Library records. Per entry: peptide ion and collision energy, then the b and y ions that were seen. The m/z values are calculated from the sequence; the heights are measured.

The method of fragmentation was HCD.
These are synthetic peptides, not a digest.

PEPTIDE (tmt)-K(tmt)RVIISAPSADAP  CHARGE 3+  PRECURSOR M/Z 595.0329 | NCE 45
- 116.071   9999 "y1"
- 187.108   1400 "y2"
- 372.268   700 "b2 2+"
- 421.802   500 "b3 2+"
- 478.344   800 "b4 2+"
- 534.887   1000 "b5 2+"
- 578.403   4199 "b6 2+"
- 587.428   200 "b1"
- 613.921   3798 "b7 2+"
- 662.447   800 "b8 2+"
- 705.964   1800 "b9 2+"
- 741.482   700 "b10 2+"
- 798.995   3000 "b11 2+"
- 955.682   100 "b4"
- 1155.798   200 "b6"
- 1226.835   400 "b7"

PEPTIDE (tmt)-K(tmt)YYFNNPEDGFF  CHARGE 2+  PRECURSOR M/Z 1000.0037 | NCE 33
- 166.086   600 "y1"
- 313.155   1000 "y2"
- 485.203   100 "y4"
- 587.428   2800 "b1"
- 644.858   9999 "b6 2+"
- 693.385   800 "b7 2+"
- 711.298   2099 "y6"
- 750.491   1200 "b2"
- 757.906   1999 "b8 2+"
- 815.419   4599 "b9 2+"
- 825.341   100 "y7"
- 843.930   2400 "b10 2+"
- 913.555   1100 "b3"
- 917.464   400 "b11 2+"
- 1060.623   700 "b4"
- 1174.666   1500 "b5"
- 1288.709   2300 "b6"

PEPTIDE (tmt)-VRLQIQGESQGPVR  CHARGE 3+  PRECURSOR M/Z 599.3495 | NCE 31
- 175.119   9999 "y1"
- 186.124   100 "y3 2+"
- 243.174   2700 "b2 2+"
- 274.187   300 "y2"
- 299.716   800 "b3 2+"
- 322.180   100 "y6 2+"
- 329.239   900 "b1"
- 363.745   3501 "b4 2+"
- 371.240   1400 "y3"
- 420.287   1100 "b5 2+"
- 428.262   3798 "y4"
- 484.316   3200 "b6 2+"
- 485.340   400 "b2"
- 512.827   1700 "b7 2+"
- 556.320   1400 "y5"
- 577.348   6601 "b8 2+"
- 598.424   1999 "b3"

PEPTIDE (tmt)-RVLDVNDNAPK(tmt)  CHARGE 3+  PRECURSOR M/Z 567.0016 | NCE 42
- 193.639   700 "b1 2+"
- 237.168   2700 "y2 2+"
- 243.174   200 "b2 2+"
- 299.716   400 "b3 2+"
- 357.229   9999 "b4 2+"
- 376.276   4699 "y1"
- 386.271   600 "b1"
- 406.763   400 "b5 2+"
- 463.785   1600 "b6 2+"
- 473.328   9398 "y2"
- 521.298   5800 "b7 2+"
- 544.366   900 "y3"
- 578.320   1800 "b8 2+"
- 598.424   200 "b3"
- 613.838   200 "b9 2+"
- 658.409   500 "y4"
- 713.451   1100 "b4"
- 773.435   200 "y5"
- 812.519   200 "b5"
- 887.478   100 "y6"
- 926.562   200 "b6"
- 1041.589   600 "b7"
- 1155.632   300 "b8"

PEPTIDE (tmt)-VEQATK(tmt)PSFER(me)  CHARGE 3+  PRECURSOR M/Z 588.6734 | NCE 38
- 189.135   9999 "y1"
- 233.126   900 "y3 2+"
- 318.177   500 "y2"
- 325.169   100 "y5 2+"
- 329.239   3200 "b1"
- 458.281   7402 "b2"
- 465.246   300 "y3"
- 503.798   2099 "y6 2+"
- 552.278   400 "y4"
- 554.322   2700 "y7 2+"
- 558.345   8700 "b6 2+"
- 586.340   4799 "b3"
- 589.840   3100 "y8 2+"
- 606.871   100 "b7 2+"
- 649.330   4199 "y5"
- 653.869   5698 "y9 2+"
- 657.377   3401 "b4"
- 718.391   9999 "y10 2+"
- 723.922   1100 "b9 2+"
- 758.425   1800 "b5"
- 788.443   3701 "b10 2+"
- 1006.588   400 "y6"
- 1107.636   200 "y7"
- 1178.673   200 "y8"
- 1435.774   600 "y10"

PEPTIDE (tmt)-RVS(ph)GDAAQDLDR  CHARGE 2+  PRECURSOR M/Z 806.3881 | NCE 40
- 175.119   9999 "y1"
- 290.146   700 "y2"
- 386.271   2800 "b1"
- 403.230   5898 "y3"
- 448.215   200 "b6 2+"
- 485.340   400 "b2"
- 518.257   500 "y4"
- 646.315   400 "y5"
- 717.353   500 "y6"
- 788.390   3999 "y7"
- 903.417   300 "y8"
- 960.438   800 "y9"

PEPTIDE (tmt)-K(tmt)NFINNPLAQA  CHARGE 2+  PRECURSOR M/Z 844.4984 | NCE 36
- 218.114   400 "y2"
- 289.151   200 "y3"
- 499.287   500 "y5"
- 538.337   1999 "b5 2+"
- 595.358   9999 "b6 2+"
- 643.885   2600 "b7 2+"
- 700.427   2199 "b8 2+"
- 701.471   300 "b2"
- 735.945   1300 "b9 2+"
- 799.975   200 "b10 2+"
- 848.539   500 "b3"
- 961.624   500 "b4"
- 1075.666   600 "b5"
- 1189.709   1300 "b6"
- 1399.846   200 "b8"

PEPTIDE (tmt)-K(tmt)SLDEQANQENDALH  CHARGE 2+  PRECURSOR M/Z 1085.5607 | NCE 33
- 156.077   9765 "y1"
- 269.161   2907 "y2"
- 340.198   2325 "y3"
- 455.225   581 "y4"
- 569.268   1628 "y5"
- 570.257   465 "y10 2+"
- 587.428   2673 "b1"
- 615.858   581 "b7 2+"
- 698.310   814 "y6"
- 736.909   1395 "b9 2+"
- 787.544   581 "b3"
- 801.430   1976 "b10 2+"
- 858.452   1511 "b11 2+"
- 902.571   5463 "b4"
- 915.965   9999 "b12 2+"
- 951.484   6860 "b13 2+"
- 1008.026   4533 "b14 2+"
- 1031.614   1511 "b5"
- 1159.672   1279 "b6"
- 1230.709   1395 "b7"
- 1268.550   698 "y11"
- 1344.752   1744 "b8"
- 1472.811   814 "b9"

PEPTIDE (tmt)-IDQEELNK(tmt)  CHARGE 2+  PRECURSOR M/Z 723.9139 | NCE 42
- 343.254   2900 "b1"
- 376.276   6498 "y1"
- 458.281   9999 "b2"
- 490.319   3200 "y2"
- 586.340   1899 "b3"
- 603.403   2300 "y3"
- 715.382   3601 "b4"
- 732.445   1600 "y4"
- 844.425   4299 "b5"
- 861.488   1100 "y5"
- 957.509   1200 "b6"
- 989.547   1300 "y6"
- 1071.552   800 "b7"
- 1104.573   1400 "y7"

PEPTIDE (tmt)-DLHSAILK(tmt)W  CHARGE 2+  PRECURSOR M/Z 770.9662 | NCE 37
- 205.097   1200 "y1"
- 345.197   9999 "b1"
- 430.284   4399 "y5 2+"
- 458.281   5600 "b2"
- 562.355   6298 "y2"
- 595.340   5297 "b3"
- 668.921   5200 "b8 2+"
- 675.439   6298 "y3"
- 682.372   5000 "b4"
- 753.409   6699 "b5"
- 788.523   2700 "y4"
- 859.560   4599 "y5"
- 866.493   7797 "b6"
- 946.592   8900 "y6"
- 979.577   4099 "b7"
- 1083.651   3899 "y7"
- 1196.735   1899 "y8"

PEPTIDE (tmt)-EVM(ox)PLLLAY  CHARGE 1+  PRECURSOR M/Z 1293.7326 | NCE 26
- 359.213   1000 "b1"
- 458.281   2300 "b2"
- 479.286   100 "y4"
- 605.317   7099 "b3"
- 689.423   1700 "y6"
- 702.369   300 "b4"
- 815.453   4199 "b5"
- 836.459   400 "y7"
- 928.538   9101 "b6"
- 935.527   200 "y8"
- 1041.622   9999 "b7"
- 1112.659   8300 "b8"

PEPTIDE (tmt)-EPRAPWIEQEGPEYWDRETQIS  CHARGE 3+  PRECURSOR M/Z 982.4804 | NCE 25
- 219.134   732 "y2"
- 306.687   488 "b3 2+"
- 342.206   610 "b4 2+"
- 347.193   366 "y3"
- 359.213   4148 "b1"
- 483.772   366 "b6 2+"
- 540.314   854 "b7 2+"
- 604.835   4026 "b8 2+"
- 668.864   1830 "b9 2+"
- 712.328   488 "y11 2+"
- 733.384   9999 "y6"
- 740.839   366 "y12 2+"
- 761.896   2439 "b11 2+"
- 810.423   122 "b12 2+"
- 848.411   732 "y7"
- 869.389   244 "y14 2+"
- 874.944   2439 "b13 2+"
- 956.476   1341 "b14 2+"
- 966.536   122 "b6"
- 1034.490   610 "y8"
- 1049.515   488 "b15 2+"
- 1107.029   2683 "b16 2+"
- 1197.553   488 "y9"
- 1294.114   976 "y21 2+"
- 1364.154   244 "b20 2+"
- 1423.649   244 "y11"
- 1480.670   366 "y12"

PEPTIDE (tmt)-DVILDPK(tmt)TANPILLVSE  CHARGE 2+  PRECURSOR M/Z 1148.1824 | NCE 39
- 148.060   200 "y1"
- 235.092   800 "y2"
- 334.161   100 "y3"
- 345.197   4599 "b1"
- 444.266   4399 "b2"
- 557.350   3501 "b3"
- 670.434   1600 "b4"
- 670.913   1000 "b8 2+"
- 706.432   1500 "b9 2+"
- 763.453   9999 "b10 2+"
- 785.461   9398 "b5"
- 811.980   3200 "b11 2+"
- 868.522   4199 "b12 2+"
- 925.064   2199 "b13 2+"
- 981.606   500 "b14 2+"
- 1239.771   100 "b7"
- 1510.904   100 "y12"
- 1525.899   200 "b10"

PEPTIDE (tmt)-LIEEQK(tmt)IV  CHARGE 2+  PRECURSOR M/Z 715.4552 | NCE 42
- 231.170   1500 "y2"
- 343.254   9999 "b1"
- 456.338   4399 "b2"
- 585.381   3798 "b3"
- 588.428   2099 "y3"
- 600.374   3401 "b6 2+"
- 714.424   3401 "b4"
- 716.487   1500 "y4"
- 842.482   3200 "b5"
- 845.529   1100 "y5"
- 974.572   2500 "y6"
- 1087.656   1500 "y7"